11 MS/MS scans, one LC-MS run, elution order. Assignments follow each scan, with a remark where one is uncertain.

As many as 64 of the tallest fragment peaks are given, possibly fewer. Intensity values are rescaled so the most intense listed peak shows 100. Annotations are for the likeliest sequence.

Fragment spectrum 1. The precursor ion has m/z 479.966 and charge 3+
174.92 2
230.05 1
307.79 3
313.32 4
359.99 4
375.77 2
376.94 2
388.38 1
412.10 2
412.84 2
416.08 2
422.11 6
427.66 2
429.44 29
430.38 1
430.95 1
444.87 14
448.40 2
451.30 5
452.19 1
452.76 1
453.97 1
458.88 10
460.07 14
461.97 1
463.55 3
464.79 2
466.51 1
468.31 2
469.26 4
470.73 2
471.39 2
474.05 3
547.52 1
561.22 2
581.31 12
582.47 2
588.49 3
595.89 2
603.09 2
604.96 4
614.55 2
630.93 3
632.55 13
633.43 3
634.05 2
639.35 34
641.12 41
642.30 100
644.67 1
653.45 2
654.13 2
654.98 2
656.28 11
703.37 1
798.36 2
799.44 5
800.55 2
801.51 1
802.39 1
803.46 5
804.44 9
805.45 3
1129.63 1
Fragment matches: nothing assigned
Peptide: unassigned

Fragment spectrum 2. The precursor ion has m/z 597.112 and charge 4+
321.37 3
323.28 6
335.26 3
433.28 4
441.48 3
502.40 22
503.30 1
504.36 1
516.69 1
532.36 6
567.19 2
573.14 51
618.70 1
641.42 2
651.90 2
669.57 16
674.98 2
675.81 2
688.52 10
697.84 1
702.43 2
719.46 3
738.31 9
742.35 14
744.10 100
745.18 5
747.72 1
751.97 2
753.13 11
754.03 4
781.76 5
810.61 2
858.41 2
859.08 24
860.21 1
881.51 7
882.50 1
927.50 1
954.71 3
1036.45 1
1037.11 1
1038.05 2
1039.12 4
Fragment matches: nothing assigned
Peptide: unassigned

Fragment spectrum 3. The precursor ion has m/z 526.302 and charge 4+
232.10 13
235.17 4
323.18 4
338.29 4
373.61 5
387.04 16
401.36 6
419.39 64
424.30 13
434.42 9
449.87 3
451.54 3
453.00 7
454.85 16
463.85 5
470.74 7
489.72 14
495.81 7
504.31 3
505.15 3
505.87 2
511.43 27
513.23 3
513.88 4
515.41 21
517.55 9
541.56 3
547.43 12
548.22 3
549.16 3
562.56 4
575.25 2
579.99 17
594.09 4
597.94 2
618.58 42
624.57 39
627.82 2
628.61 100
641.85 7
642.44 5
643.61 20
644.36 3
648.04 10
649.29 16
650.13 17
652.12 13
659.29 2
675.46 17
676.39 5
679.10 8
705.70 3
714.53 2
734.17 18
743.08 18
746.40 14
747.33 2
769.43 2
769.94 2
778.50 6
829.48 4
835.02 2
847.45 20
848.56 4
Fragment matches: nothing assigned
Peptide: unidentified

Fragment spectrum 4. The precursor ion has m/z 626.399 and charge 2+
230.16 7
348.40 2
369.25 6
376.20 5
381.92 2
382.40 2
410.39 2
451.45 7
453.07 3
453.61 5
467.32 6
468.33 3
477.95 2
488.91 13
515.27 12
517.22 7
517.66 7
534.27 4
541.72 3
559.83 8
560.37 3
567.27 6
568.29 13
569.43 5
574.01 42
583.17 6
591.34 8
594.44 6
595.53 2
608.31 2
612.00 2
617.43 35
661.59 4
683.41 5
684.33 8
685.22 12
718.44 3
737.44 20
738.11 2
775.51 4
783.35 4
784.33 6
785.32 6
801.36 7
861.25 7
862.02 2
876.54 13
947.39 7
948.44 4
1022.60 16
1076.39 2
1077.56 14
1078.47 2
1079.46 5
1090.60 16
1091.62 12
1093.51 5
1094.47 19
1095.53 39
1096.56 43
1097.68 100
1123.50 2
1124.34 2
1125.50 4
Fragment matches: 451.45: y1 | 661.59: y3 | 718.44: y4 | 775.51: y5 | 876.54: y6 | 376.20: b1 | 534.27: b3 | 591.34: b4 | 801.36: b6 | 783.35: b6-H2O | 348.40: a1 | 617.43: prec-H2O²⁺
Peptide: [TMTpro]-ATGGPLK[TMTpro] (confidence 0.70) or anything else (confidence 0.30)

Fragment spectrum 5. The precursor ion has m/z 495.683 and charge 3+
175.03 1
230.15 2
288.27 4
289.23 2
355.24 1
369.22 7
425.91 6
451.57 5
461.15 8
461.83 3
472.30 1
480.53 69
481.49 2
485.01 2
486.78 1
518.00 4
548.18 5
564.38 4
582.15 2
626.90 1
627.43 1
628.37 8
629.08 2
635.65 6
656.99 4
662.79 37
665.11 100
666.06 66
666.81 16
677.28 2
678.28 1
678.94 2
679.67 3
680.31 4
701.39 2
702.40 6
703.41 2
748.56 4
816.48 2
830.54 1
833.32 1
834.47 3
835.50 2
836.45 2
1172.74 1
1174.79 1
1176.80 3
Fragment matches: nothing assigned
Peptide: unassigned

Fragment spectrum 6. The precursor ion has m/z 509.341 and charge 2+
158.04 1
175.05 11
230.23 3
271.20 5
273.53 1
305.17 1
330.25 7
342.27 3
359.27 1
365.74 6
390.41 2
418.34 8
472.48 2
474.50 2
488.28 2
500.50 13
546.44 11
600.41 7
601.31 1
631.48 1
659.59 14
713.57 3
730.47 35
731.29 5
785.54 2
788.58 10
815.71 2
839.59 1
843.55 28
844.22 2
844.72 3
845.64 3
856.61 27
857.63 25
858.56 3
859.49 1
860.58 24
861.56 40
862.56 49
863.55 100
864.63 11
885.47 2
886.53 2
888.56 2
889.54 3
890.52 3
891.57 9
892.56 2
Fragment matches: 175.05: y1 | 359.27: y3 | 472.48: y4 | 600.41: y6 | 418.34: b1 | 546.44: b3 | 659.59: b4 | 730.47: b5 | 843.55: b6 | 271.20: y2-NH3 | 342.27: y3-NH3 | 500.50: prec-H2O²⁺ | 601.31: y6 iso1 | 731.29: b5 iso1
Peptide: [TMTpro]-LGALAIR (confidence 0.75) or anything else (confidence 0.25)

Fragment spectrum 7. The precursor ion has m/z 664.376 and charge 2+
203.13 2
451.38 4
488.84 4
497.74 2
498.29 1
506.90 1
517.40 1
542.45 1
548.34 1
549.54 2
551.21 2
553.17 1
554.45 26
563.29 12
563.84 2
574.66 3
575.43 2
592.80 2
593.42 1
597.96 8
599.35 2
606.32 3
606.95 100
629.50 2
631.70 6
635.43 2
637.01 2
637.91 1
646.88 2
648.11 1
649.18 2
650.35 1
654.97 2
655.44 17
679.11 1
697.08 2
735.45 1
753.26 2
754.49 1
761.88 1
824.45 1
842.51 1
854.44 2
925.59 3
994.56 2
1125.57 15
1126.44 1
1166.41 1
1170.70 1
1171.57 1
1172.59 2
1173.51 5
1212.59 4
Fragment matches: nothing assigned
Peptide: no peptide assigned

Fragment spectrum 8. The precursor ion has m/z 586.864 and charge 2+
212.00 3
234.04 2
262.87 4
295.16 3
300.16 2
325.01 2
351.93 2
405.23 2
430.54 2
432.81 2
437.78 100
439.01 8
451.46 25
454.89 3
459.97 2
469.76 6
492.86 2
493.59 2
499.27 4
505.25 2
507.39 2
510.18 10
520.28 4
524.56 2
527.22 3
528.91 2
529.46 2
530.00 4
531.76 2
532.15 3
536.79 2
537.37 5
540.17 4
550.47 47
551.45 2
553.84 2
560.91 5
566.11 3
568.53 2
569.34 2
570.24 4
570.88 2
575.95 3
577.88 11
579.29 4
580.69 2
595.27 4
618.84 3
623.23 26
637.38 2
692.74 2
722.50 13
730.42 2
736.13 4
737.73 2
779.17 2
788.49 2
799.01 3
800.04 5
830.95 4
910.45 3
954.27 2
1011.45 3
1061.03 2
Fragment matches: nothing assigned
Peptide: no peptide assigned

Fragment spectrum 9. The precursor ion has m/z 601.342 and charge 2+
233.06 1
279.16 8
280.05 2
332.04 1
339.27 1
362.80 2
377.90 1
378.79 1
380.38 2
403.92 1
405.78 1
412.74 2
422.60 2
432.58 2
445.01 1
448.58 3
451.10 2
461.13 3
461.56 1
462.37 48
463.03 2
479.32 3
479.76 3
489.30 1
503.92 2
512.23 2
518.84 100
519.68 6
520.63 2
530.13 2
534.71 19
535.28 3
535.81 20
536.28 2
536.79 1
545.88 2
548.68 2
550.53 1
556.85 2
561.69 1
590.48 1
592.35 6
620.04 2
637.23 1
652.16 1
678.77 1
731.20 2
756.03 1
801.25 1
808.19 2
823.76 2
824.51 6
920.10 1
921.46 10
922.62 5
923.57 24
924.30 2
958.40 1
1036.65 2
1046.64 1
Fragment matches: nothing assigned
Peptide: none found

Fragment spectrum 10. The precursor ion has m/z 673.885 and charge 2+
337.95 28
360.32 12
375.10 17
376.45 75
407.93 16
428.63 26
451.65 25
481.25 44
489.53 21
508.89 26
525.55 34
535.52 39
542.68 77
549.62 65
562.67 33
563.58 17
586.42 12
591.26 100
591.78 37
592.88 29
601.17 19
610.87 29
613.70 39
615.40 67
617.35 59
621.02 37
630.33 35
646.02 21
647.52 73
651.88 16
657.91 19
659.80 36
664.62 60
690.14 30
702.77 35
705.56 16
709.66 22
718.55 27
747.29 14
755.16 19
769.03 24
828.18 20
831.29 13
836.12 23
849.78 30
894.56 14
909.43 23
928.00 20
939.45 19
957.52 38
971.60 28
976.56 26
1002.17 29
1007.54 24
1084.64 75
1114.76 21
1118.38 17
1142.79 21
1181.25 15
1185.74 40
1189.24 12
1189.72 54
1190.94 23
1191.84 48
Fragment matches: nothing assigned
Peptide: none found

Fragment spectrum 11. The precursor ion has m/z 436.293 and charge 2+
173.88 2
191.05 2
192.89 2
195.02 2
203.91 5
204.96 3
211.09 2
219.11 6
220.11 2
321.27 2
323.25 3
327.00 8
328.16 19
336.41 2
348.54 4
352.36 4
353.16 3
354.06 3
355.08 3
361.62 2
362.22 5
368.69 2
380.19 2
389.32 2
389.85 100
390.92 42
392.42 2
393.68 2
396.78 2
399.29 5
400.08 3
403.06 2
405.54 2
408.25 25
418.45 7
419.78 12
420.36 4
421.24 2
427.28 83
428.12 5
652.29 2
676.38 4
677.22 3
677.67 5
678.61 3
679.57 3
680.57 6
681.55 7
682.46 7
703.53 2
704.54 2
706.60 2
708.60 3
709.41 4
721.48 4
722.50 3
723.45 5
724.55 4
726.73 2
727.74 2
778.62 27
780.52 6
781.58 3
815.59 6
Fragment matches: nothing assigned
Peptide: unknown

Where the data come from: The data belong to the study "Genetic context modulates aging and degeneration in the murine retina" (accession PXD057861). The origin of the sample is Mus musculus. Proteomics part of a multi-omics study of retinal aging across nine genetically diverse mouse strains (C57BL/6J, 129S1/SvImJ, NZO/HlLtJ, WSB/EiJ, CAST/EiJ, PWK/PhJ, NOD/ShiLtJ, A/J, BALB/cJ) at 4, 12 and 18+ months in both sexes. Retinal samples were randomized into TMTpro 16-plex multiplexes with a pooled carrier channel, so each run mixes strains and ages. Sample details: material: retina; mixed conditions: nine mouse strains at 4, 12 and 18 months, both sexes, plus pooled carrier channel. Proteins were proteolysed with trypsin. The mass spectrometer used was Orbitrap Eclipse, with CID as the fragmentation method. Fragment m/z values are accurate only to about 0.5.